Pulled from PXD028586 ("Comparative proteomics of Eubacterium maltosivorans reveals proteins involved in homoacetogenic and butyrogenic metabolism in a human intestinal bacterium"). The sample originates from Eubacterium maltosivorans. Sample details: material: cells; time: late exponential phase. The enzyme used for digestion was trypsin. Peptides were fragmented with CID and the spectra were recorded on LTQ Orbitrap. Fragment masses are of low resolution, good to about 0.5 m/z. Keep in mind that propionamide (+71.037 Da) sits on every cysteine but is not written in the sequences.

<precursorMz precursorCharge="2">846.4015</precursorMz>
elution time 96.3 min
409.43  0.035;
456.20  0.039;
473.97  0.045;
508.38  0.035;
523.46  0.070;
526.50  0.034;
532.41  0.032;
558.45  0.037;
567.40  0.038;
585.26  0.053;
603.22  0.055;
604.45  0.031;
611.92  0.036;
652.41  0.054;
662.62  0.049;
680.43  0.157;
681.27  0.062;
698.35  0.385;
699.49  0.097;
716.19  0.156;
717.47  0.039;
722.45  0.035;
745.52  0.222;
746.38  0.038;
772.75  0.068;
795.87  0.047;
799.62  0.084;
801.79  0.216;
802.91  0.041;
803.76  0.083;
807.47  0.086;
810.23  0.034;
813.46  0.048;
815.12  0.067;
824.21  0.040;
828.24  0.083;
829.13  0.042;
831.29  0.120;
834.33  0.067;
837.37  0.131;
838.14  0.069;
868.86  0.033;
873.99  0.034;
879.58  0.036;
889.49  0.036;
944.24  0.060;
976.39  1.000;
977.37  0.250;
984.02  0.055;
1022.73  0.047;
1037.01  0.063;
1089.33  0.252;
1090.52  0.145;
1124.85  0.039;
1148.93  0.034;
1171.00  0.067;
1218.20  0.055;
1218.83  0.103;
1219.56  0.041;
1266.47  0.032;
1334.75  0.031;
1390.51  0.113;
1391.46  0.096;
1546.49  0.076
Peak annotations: 976.39: y9; 1089.33: y10 +L; 1390.51: y13 +GDE; 745.52: y14^2 +V; 795.87: y15^2 +T; 473.97: b5; 603.22: b6 +E; 716.19: b7 +L; 813.46: b8 +P; 456.20: b5-18; 585.26: b6-18; 698.35: b7-18; 1266.47: b13-17; 837.37: parent-18^2; 699.49: b7-18 M+1; 977.37: y9 M+1; 1090.52: y10 M+1; 1391.46: y13 M+1
Peptide call: TTVGDELPNLEGGMMK
Confidence: almost certain, 99%
Formula: C70H118N18O26S2
Explained intensity: 54%
Bond coverage: 7 of 15
Source protein: BIG2 domain-containing protein (CPZ25_008880, A0A4P9C7E5)
Protein's organism: Eubacterium maltosivorans
Order not fixed by the main ion series: G4-D5, N9-K16